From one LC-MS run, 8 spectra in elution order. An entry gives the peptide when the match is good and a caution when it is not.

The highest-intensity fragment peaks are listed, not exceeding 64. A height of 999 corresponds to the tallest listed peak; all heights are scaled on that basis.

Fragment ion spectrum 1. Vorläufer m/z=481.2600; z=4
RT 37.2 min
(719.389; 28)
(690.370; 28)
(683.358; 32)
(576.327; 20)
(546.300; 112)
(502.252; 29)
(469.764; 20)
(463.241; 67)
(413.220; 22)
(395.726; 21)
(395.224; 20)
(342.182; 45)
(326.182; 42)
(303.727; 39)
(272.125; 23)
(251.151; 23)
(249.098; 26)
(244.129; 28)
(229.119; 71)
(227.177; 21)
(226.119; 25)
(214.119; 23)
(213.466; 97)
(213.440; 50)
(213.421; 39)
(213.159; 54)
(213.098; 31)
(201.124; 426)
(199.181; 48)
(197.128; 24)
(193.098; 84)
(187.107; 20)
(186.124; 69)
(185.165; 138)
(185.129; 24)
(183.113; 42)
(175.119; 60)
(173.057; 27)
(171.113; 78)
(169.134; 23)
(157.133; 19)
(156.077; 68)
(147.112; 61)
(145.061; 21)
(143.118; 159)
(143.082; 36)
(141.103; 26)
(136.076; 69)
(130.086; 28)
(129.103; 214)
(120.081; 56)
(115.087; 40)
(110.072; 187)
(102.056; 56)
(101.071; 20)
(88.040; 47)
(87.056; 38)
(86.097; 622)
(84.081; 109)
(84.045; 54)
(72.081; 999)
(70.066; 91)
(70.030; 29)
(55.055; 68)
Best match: DLEEGKNVVIAAHGNSLR - 0.90
Calculated monoisotopic mass: 1921.0017 Da
Error: +4.8 ppm
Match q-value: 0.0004
Neutral mass: 1921.011 Da
Interpreted peaks:
72.081 → immonium V
84.045 → immonium E-H2O
84.081 → immonium K-NH3
86.097 → immonium L/I
87.056 → immonium N
88.040 → a1
102.056 → immonium E
110.072 → immonium H
115.087 → internal AA-CO
143.082 → internal AA
157.133 → internal IA-CO
175.119 → y1
185.129 → internal IA
185.165 → internal VI-CO
186.124 → internal GK
201.124 → a2
213.159 → internal VI
214.119 → internal NV
229.119 → b2
342.182 → y6 2+
413.220 → y8 2+
469.764 → y9 2+
546.300 → y5
683.358 → y6

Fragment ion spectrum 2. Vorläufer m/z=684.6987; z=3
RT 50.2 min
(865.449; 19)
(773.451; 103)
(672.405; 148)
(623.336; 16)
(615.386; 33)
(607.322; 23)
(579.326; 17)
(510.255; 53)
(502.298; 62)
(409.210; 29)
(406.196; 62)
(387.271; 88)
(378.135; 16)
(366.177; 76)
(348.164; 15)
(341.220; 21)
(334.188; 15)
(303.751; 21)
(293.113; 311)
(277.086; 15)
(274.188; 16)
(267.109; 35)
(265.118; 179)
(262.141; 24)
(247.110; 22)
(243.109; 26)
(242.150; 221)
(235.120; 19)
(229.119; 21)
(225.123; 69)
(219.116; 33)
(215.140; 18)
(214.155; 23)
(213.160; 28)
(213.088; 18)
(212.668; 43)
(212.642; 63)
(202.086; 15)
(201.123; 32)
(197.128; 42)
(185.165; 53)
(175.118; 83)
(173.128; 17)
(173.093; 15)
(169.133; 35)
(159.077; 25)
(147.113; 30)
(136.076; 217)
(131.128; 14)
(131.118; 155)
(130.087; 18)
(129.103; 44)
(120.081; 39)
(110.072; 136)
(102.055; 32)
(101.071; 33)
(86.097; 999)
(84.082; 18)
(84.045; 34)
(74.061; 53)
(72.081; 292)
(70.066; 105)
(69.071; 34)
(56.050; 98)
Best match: IQVEHPVTEM[Oxidation]VTGLDLVR - 0.99
Calculated monoisotopic mass: 2051.0721 Da
Error: +1.0 ppm
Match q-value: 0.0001
Neutral mass: 2051.074 Da
Interpreted peaks:
70.066 → immonium P
72.081 → immonium V
74.061 → immonium T
84.045 → immonium E-H2O
86.097 → immonium L/I
101.071 → immonium Q
102.055 → immonium E
110.072 → immonium H
159.077 → internal TG
169.133 → internal PV-CO
173.128 → internal VT-CO
175.118 → y1
185.165 → internal LV-CO
197.128 → internal PV
201.123 → internal VT
213.160 → internal LV
214.155 → a2
219.116 → internal M[Oxidation]V-CO
225.123 → b2-NH3
229.119 → internal VE
235.120 → internal HP
242.150 → b2
247.110 → internal M[Oxidation]V
267.109 → internal EH
274.188 → y2
277.086 → internal EM[Oxidation]
334.188 → internal HPV
341.220 → b3
348.164 → internal VEH-H2O
366.177 → internal VEH
378.135 → internal TEM[Oxidation]
387.271 → y3
502.298 → y4
579.326 → a5
607.322 → b5
615.386 → y5
672.405 → y6
773.451 → y7

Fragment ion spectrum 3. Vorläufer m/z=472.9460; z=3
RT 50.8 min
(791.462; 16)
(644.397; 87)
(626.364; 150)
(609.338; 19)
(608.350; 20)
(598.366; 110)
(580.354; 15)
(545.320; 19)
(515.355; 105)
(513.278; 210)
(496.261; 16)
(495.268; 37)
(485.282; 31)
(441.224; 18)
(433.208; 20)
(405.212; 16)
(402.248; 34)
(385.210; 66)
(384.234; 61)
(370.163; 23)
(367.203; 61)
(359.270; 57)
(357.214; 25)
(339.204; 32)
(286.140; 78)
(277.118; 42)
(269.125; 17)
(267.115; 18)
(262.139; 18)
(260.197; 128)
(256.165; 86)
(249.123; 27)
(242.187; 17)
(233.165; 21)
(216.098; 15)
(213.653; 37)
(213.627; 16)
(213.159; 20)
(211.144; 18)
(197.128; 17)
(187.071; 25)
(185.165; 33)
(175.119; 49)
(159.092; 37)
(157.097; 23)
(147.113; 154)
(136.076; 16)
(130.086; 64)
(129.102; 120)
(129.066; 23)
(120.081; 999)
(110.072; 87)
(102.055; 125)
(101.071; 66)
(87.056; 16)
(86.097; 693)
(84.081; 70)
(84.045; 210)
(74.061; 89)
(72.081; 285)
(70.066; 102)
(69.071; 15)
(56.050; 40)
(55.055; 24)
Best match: ERVQLFEGVVIK - 0.99
Calculated monoisotopic mass: 1415.8136 Da
Error: +1.8 ppm
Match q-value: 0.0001
Neutral mass: 1415.816 Da
Interpreted peaks:
72.081 → immonium V
74.061 → y1 2+
84.045 → immonium E-H2O
84.081 → immonium K-NH3
86.097 → immonium L/I
101.071 → immonium Q
102.055 → a1
120.081 → immonium F
129.102 → y1-H2O
130.086 → y1-NH3
147.113 → y1
157.097 → internal GV
185.165 → internal VI-CO
187.071 → internal EG
213.159 → internal VI
242.187 → y2-H2O
249.123 → internal FE-CO
256.165 → internal GVV
260.197 → y2
269.125 → b2-NH3
277.118 → internal FE
286.140 → internal EGV
384.234 → internal RVQ
385.210 → internal EGVV
433.208 → internal FEGV
485.282 → a4
495.268 → b4-H2O
513.278 → b4
515.355 → y5
598.366 → a5
608.350 → b5-H2O
609.338 → b5-NH3
626.364 → b5
644.397 → y6
791.462 → y7

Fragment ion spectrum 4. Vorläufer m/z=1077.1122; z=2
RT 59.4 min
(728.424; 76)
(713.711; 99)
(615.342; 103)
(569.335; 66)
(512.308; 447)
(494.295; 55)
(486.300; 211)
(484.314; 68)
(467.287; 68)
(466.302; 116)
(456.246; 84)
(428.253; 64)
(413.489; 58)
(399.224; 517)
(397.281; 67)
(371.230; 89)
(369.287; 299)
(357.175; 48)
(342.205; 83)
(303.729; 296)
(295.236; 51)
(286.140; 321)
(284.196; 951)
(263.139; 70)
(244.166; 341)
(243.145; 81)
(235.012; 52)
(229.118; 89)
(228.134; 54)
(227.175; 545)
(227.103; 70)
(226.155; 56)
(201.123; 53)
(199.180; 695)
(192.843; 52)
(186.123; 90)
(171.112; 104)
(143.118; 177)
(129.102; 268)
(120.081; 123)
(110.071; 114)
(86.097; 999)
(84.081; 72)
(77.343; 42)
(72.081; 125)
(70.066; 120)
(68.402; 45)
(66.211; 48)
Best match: IIGIDLGTTNSAVAVLEGGKPK - 0.90
Calculated monoisotopic mass: 2152.2103 Da
Error: -0.2 ppm
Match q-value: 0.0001
Neutral mass: 2152.210 Da
Interpreted peaks:
70.066 → immonium P
72.081 → immonium V
84.081 → immonium K-NH3
86.097 → immonium L/I
129.102 → y1-H2O
143.118 → internal IG-CO
171.112 → internal IG
186.123 → internal GK
199.180 → a2
201.123 → internal ID-CO
226.155 → y2-H2O
227.175 → b2
229.118 → internal ID
243.145 → internal GGK
244.166 → y2
284.196 → b3
286.140 → internal GID
342.205 → internal IDL
357.175 → internal LEGG
369.287 → a4
397.281 → b4
399.224 → internal IGID
484.314 → a5
486.300 → y5
494.295 → b5-H2O
512.308 → b5
569.335 → y12-H2O 2+
615.342 → y6
728.424 → y7

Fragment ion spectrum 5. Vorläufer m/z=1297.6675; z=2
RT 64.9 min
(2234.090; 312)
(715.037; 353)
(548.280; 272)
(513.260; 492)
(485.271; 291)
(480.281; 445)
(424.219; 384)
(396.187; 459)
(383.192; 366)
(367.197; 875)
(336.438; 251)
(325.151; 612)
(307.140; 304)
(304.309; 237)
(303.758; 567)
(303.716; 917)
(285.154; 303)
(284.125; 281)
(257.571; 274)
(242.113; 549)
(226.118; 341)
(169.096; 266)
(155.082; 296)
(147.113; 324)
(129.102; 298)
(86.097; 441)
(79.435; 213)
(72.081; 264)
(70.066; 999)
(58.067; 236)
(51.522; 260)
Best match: APGSTVAGQANVFVFPSLEAGNIGYK - 0.60 or anything else - 0.40
Neutral mass: 2593.320 Da
Interpreted peaks:
70.066 → immonium P
72.081 → immonium V
86.097 → immonium L/I
129.102 → y1-H2O
147.113 → y1
169.096 → b2
226.118 → b3
242.113 → internal PGS
285.154 → internal ANV
367.197 → y3
396.187 → b5-H2O
480.281 → y4
485.271 → a6
513.260 → b6

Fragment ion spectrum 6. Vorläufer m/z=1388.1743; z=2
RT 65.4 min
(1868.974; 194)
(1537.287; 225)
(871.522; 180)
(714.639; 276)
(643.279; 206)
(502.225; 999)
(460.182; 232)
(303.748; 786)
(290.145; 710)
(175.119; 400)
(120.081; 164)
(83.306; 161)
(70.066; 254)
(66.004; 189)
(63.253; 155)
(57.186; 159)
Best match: AGAEMANYPFATIEPNVGIVEVPDDR - 0.60 or anything else - 0.40
Neutral mass: 2774.334 Da
Interpreted peaks:
70.066 → immonium P
120.081 → immonium F
175.119 → y1
290.145 → y2
460.182 → b5
502.225 → y4

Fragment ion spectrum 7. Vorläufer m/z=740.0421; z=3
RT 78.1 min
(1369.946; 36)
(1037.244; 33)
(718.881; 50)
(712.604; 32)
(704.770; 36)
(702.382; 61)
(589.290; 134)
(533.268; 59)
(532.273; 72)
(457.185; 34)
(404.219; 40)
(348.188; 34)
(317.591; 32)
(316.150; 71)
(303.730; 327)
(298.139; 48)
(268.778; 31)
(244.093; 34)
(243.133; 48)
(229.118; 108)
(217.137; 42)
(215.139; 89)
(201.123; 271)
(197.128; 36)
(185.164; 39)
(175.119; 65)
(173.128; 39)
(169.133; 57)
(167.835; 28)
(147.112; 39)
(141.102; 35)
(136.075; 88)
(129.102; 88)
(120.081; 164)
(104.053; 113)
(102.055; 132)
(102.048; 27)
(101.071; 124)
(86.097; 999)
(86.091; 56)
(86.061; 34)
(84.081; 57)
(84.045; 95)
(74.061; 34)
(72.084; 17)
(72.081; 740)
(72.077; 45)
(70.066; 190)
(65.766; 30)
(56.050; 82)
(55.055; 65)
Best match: DISLDVMANEVVVMIGPSGSGK - 0.90
Calculated monoisotopic mass: 2217.1021 Da
Error: +1.1 ppm
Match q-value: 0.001
Neutral mass: 2217.104 Da
Interpreted peaks:
70.066 → immonium P
72.081 → immonium V
74.061 → y1 2+
84.045 → immonium E-H2O
84.081 → immonium K-NH3
86.097 → immonium L/I
102.055 → immonium E
104.053 → immonium M
129.102 → y1-H2O
147.112 → y1
201.123 → a2
229.118 → b2
244.093 → internal NE
298.139 → b3-H2O
316.150 → b3
348.188 → y4
532.273 → y6
589.290 → y7
702.382 → y8

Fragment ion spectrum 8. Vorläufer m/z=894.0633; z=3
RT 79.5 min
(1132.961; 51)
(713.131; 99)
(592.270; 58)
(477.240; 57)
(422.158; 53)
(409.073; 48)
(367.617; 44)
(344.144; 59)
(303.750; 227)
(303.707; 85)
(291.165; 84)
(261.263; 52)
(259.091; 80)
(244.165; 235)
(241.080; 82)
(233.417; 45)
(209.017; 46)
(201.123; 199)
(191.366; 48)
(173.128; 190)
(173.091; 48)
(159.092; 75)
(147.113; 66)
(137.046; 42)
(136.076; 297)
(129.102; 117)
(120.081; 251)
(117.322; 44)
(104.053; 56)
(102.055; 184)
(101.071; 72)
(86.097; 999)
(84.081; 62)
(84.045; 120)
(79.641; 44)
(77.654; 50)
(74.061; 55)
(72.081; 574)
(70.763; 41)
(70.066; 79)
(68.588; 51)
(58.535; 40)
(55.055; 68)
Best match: ISDFAMDVYEEEVGLFNEDWSGK - 0.60 or anything else - 0.40
Neutral mass: 2679.168 Da
Interpreted peaks:
72.081 → immonium V
74.061 → y1 2+
84.045 → immonium E-H2O
84.081 → immonium K-NH3
86.097 → immonium L/I
102.055 → immonium E
104.053 → immonium M
120.081 → immonium F
129.102 → y1-H2O
136.076 → immonium Y
147.113 → y1
159.092 → immonium W
173.128 → a2
201.123 → b2
241.080 → internal EE-H2O
259.091 → internal EE
291.165 → y3
422.158 → internal YEE
477.240 → y4
592.270 → y5

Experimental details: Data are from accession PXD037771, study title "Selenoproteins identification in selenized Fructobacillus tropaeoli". Sample source (organism): Fructobacillus tropaeoli. The sample: strain: CRL 2034; material: cell-free extract; medium: MRSf; time: 24 h growth; extract: size-exclusion chromatography selenium peak fraction, trypsin digest. The peptides result from digestion with trypsin. For these measurements the instrument was Q Exactive HF and fragmentation was done by HCD.